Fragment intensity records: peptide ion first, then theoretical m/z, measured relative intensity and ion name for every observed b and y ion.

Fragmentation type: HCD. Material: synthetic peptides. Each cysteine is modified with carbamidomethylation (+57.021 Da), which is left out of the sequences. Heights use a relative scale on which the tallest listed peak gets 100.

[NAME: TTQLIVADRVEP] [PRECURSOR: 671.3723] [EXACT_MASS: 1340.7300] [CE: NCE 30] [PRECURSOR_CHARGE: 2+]
203.103 = 7.0 = b2
331.161 = 29.0 = b3
444.245 = 44.0 = b4
500.283 = 18.0 = y4
557.329 = 8.0 = b5
615.310 = 20.0 = y5
656.398 = 3.0 = b6
686.347 = 54.0 = y6
727.435 = 1.0 = b7
785.415 = 100.0 = y7
842.462 = 1.0 = b8
898.499 = 68.0 = y8
1011.583 = 34.0 = y9
1139.642 = 9.0 = y10

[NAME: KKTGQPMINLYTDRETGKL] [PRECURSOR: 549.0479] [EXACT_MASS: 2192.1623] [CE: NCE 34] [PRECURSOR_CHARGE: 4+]
129.102 = 100.0 = b2++
132.102 = 85.7 = y1
257.197 = 4.8 = b2
260.197 = 6.0 = y2
317.218 = 3.6 = y3
320.692 = 10.7 = b6++
352.208 = 1.2 = y6++
386.213 = 11.9 = b7++
418.266 = 2.4 = y4
442.755 = 3.6 = b8++
459.252 = 2.4 = b12+++
460.246 = 8.3 = y8++
499.776 = 3.6 = b9++
541.777 = 21.4 = y9++
543.325 = 14.3 = b5
547.309 = 7.1 = y5
549.628 = 2.4 = b14+++
550.956 = 8.3 = y14+++
556.318 = 4.8 = b10++
598.320 = 13.1 = y10++
612.649 = 1.2 = y16+++
646.331 = 4.8 = y17+++
655.341 = 25.0 = y11++
703.410 = 6.0 = y6
711.883 = 17.9 = y12++
771.418 = 8.3 = b7
777.403 = 4.8 = y13++
818.437 = 3.6 = y7
825.930 = 6.0 = y14++
884.502 = 2.4 = b8
919.484 = 9.5 = y8
998.545 = 1.2 = b9
1082.548 = 10.7 = y9
1195.632 = 1.2 = y10

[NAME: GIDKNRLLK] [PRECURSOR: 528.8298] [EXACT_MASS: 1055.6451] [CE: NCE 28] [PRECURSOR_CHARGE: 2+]
147.113 = 56.0 = y1
171.113 = 30.0 = b2
260.197 = 25.0 = y2
286.140 = 13.0 = b3
342.693 = 9.0 = b6++
373.281 = 9.0 = y3
386.264 = 83.0 = y6++
399.235 = 25.0 = b7++
414.235 = 3.0 = b4
443.777 = 100.0 = y7++
455.777 = 62.0 = b8++
500.319 = 11.0 = y8++
643.425 = 62.0 = y5
684.379 = 12.0 = b6
771.520 = 33.0 = y6
797.463 = 27.0 = b7
886.547 = 98.0 = y7
910.547 = 75.0 = b8

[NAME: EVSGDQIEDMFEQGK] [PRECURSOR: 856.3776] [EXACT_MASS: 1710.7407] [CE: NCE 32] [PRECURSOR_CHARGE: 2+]
147.113 = 11.0 = y1
204.134 = 39.0 = y2
229.118 = 28.0 = b2
332.193 = 40.0 = y3
461.235 = 39.0 = y4
488.199 = 6.0 = b5
608.304 = 41.0 = y5
616.257 = 12.0 = b6
729.341 = 4.0 = b7
739.344 = 36.0 = y6
742.322 = 3.0 = y13++
854.371 = 47.0 = y7
983.414 = 100.0 = y8
1096.498 = 48.0 = y9
1224.557 = 14.0 = y10
1339.583 = 7.0 = y11
1396.605 = 12.0 = y12
1483.637 = 26.0 = y13

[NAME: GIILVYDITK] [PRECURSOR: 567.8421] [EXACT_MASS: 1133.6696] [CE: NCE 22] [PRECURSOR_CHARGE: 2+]
147.113 = 3.0 = y1
171.113 = 27.0 = b2
248.160 = 5.0 = y2
284.197 = 78.0 = b3
361.245 = 3.0 = y3
397.281 = 32.0 = b4
426.247 = 4.0 = y7++
476.271 = 9.0 = y4
482.789 = 54.0 = y8++
496.349 = 18.0 = b5
639.335 = 63.0 = y5
659.413 = 2.0 = b6
738.403 = 100.0 = y6
851.487 = 96.0 = y7
964.571 = 30.0 = y8